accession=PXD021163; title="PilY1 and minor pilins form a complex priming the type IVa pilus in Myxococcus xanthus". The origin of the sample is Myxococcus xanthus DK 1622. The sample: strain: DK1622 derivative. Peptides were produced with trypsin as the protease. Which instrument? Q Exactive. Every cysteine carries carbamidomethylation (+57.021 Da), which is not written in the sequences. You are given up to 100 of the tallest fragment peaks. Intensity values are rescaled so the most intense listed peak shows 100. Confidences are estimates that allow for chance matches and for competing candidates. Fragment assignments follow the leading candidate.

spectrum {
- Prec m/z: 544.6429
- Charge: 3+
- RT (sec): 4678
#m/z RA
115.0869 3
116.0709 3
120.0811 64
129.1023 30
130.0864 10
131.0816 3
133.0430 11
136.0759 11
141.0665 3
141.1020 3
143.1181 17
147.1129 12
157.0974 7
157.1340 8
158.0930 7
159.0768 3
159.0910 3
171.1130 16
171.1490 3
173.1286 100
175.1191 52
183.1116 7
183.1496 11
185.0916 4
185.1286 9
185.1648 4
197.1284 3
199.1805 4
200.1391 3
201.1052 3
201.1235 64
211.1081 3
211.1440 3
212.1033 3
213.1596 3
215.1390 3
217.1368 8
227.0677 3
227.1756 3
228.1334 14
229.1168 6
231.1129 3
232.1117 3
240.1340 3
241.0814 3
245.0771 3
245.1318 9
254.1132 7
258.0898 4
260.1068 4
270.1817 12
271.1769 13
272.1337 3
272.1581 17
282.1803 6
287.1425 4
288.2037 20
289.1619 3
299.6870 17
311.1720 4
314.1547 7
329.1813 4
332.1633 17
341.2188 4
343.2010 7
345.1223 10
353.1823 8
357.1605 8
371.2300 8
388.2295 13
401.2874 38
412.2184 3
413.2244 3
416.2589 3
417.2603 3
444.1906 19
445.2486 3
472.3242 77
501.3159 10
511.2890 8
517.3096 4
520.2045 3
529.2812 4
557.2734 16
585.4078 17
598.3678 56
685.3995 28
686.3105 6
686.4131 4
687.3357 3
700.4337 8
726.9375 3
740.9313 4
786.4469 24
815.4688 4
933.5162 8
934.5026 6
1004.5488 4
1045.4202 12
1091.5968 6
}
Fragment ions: y1 at 175.1191, y2 at 289.1619, y3 at 388.2295, y4 at 501.3159, y5 at 598.3678, y5²⁺ at 299.6870, y6 at 685.3995, y6²⁺ at 343.2010, y7 at 786.4469, y8 at 933.5162, y9 at 1004.5488, b2 at 201.1235, b3 at 272.1581, b4 at 371.2300, y1-NH3 at 158.0930, y2-NH3 at 272.1337, b2-H2O at 183.1116, a2 at 173.1286, int(AS-CO) at 131.0816, int(AS-H2O) at 141.0665, int(VA-CO) at 143.1181, int(AS) at 159.0768, int(VA) at 171.1130, int(PL-CO) at 183.1496, int(LV-CO) at 185.1648, int(PL) at 211.1440, int(LV) at 213.1596, int(VAV) at 270.1817, int(VASA) at 329.1813, int(AVVA) at 341.2188, Imm-F at 120.0811
Top candidate: TVAVVASAFTSPLVNR
P(correct): 99%
Lower-ranked matches: none
Share of listed intensity explained: 51%
Backbone bonds with an ion: 12 of 15
Protein: Beta-ketoacyl-acyl carrier protein synthase (MXAN_7353, Q1CVW2)
Position in protein: 157-172
Species: Myxococcus xanthus
Precursor neutral mass: 1630.907 Da
Likely co-fragmented peptide: SPCVLEEDDLAILR/3 at m/z 543.94, with b2 at 185.0916, y2 at 288.2037, b3 at 345.1223, y3 at 401.2874, b4 at 444.1906, y4 at 472.3242, b5 at 557.2734, y5 at 585.4078, y6 at 700.4337, b9 at 1045.4202